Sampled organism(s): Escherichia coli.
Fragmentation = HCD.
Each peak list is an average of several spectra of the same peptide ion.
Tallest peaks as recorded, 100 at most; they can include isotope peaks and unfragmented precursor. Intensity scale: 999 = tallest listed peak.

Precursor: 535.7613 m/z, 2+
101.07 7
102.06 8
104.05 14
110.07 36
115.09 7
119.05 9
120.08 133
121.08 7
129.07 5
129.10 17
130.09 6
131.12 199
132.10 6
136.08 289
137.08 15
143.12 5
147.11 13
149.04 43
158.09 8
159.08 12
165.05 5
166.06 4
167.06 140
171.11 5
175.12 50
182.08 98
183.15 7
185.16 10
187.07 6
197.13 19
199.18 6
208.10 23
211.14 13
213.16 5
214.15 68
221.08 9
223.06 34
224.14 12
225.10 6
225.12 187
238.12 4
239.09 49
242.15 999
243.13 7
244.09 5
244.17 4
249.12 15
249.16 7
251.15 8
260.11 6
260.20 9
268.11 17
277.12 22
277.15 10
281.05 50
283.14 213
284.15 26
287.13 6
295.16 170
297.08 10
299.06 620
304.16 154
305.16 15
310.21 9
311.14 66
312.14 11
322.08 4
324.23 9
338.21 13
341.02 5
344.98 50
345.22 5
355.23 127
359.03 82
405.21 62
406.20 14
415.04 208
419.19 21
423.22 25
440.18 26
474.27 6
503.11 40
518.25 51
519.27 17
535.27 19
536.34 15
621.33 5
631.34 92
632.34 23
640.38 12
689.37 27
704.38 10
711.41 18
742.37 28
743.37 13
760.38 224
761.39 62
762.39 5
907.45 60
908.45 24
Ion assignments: 102.06 (E immonium); 120.08 (F immonium); 121.08 (F immonium 13C); 136.08 (Y immonium); 137.08 (Y immonium 13C); 158.09 (y1-NH3+); 175.12 (y1+); 283.14 (a2+); 284.15 (a2+ 13C); 287.13 (y2-NH3+); 304.16 (y2+); 305.16 (y2+ 13C); 311.14 (b2+); 312.14 (b2+ 13C); 419.19 (y3+); 440.18 (b3+); 518.25 (y4+); 631.34 (y5+); 632.34 (y5+ 13C); 742.37 (y6-H2O+); 743.37 (y6-H2O+ 13C); 760.38 (y6+); 761.39 (y6+ 13C); 762.39 (y6+ 13C2); 907.45 (y7+); 908.45 (y7+ 13C)
First choice: YFEIVDER - confident, 99%
Mods: none; Elemental formula: C49H71N11O16; Calculated monoisotopic mass: 1069.5080 Da; Residues the ladder does not order: none